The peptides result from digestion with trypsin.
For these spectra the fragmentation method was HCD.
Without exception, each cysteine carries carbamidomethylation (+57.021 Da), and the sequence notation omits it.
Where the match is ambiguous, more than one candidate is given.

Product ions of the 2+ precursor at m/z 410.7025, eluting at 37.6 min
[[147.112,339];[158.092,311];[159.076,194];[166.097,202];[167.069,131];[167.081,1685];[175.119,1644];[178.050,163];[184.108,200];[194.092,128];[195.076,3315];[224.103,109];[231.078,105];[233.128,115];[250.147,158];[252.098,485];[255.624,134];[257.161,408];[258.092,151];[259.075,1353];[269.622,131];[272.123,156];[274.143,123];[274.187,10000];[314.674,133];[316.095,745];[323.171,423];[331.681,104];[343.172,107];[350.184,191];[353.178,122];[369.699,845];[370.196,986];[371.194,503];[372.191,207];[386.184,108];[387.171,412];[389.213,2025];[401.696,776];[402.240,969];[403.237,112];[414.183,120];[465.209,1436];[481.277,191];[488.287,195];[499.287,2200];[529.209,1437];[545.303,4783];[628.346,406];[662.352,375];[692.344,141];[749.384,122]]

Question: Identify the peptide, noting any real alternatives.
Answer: QM(+15.99)GVDVR - 99%

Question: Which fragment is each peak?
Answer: y1+ (175.119); y2+ (274.187); y3+ (389.213); y4+ (488.287); y5+ (545.303); y6+ (692.344); y1-NH3+ (158.092); y2-NH3+ (257.161); y3-NH3+ (372.191); b2-H2O+ (258.092); b2-NH3+ (259.075); b3-NH3+ (316.095); b4-H2O+ (414.183); b5-H2O+ (529.209); p-H2O++ (401.696); int(GVD) (272.123); int(GVDV) (371.194)

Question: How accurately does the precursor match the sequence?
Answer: Theory gives m/z 410.7027; the error is then -0.5 ppm.